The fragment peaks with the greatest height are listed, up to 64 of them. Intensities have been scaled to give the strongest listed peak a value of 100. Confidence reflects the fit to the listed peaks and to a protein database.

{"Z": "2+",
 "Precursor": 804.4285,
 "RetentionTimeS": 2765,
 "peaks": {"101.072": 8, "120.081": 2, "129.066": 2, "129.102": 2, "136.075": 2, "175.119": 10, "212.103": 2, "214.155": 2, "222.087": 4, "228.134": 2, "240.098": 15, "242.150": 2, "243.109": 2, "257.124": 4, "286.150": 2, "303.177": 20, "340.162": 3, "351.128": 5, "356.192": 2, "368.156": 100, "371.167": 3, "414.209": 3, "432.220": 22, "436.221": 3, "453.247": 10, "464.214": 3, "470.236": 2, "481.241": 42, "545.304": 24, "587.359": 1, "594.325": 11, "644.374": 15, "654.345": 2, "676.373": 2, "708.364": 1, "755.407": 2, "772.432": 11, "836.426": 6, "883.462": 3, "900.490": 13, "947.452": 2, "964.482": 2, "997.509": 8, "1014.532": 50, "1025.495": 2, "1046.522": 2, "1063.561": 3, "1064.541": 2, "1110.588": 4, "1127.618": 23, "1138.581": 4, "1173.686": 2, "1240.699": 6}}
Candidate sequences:
1) (pyro)-QQQLLNQQVLEQR: almost certain
Modifications: cyclisation to pyroglutamate on the N-terminus | Theoretical neutral mass: 1606.8427 Da | Precursor mass error: -0.2 ppm | Protein: Regulatory factor X-associated protein (RFXAP, O00287) | Location: 251-263 | Observed mass: 1606.842 Da | Order taken from the database: Q1-Q2
Assigned peaks: imm Q at 101.072, y1 at 175.119, a2 at 212.103, QL-CO internal at 214.155, b2-H2O at 222.087, LN internal at 228.134, b2 at 240.098, QL internal at 242.150, NQ internal at 243.109, QQ internal at 257.124, y2-NH3 at 286.150, y2 at 303.177, a3 at 340.162, b3-NH3 at 351.128, LNQ internal at 356.192, b3 at 368.156, NQQ internal at 371.167, y3-H2O at 414.209, y3 at 432.220, a4 at 453.247, b4-NH3 at 464.214, NQQV internal at 470.236, b4 at 481.241, y4 at 545.304, b5 at 594.325, y5 at 644.374, y11-NH3++ at 676.373, b6 at 708.364, y6-NH3 at 755.407, y6 at 772.432, b7 at 836.426, y7-NH3 at 883.462, y7 at 900.490, b8-NH3 at 947.452, b8 at 964.482, y8-NH3 at 997.509, y8 at 1014.532, b9-NH3 at 1046.522, b9 at 1063.561, y9-NH3 at 1110.588, y9 at 1127.618, y10 at 1240.699

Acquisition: The sample was obtained from Homo sapiens. Experimental condition: strain: HEK293T; medium: DMEM with 10% fetal calf serum and 2 mM glutamine; method: Q Exactive, HCD, label-free. The protease used was trypsin. How were the ions fragmented? By HCD.